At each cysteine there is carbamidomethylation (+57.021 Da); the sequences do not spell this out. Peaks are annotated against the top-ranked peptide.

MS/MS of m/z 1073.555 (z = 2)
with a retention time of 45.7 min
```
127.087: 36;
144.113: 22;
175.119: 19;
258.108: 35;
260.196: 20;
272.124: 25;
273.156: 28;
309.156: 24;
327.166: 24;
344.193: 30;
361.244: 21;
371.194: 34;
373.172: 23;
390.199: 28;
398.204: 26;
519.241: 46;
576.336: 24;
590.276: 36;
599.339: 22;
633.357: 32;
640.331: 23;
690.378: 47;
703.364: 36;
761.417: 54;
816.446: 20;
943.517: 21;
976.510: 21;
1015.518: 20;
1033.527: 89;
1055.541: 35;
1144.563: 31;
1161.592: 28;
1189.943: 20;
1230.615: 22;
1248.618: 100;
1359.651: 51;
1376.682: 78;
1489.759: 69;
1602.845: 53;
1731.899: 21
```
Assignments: 260.196 y2; 361.244 y3; 576.336 y5; 633.357 y6; 690.378 y7; 761.417 y8; 976.510 y10; 1033.527 y11; 1161.592 y12; 1248.618 y13; 1376.682 y14; 1489.759 y15; 1602.845 y16; 1731.899 y17; 273.156 b2; 344.193 b3; 1015.518 y11-H2O; 1144.563 y12-NH3; 1230.615 y13-H2O; 1359.651 y14-NH3; 327.166 b3-NH3; 398.204 b4-NH3; 640.331 b6-NH3; 144.113 a1; 272.124 internal AAE; 373.172 internal TAAE
Proposed peptide: (carb)-KTAAELLQSQGSQAGGSQTLK, confident
Molecular formula: C88H152N28O34
Theoretical neutral mass: 2145.1026 Da
Share of listed intensity explained: 70%
Precursor neutral mass: 2145.095 Da

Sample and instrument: Source species: Homo sapiens. Sample details: clinical group: histologically normal; time: adult; material: CD4+ T cells; extract: basic reversed-phase peptide fractionation; method: basic reversed-phase fractionation, LTQ Orbitrap Elite; fraction: 05. Enzyme used for proteolysis: trypsin. Fragmentation = HCD.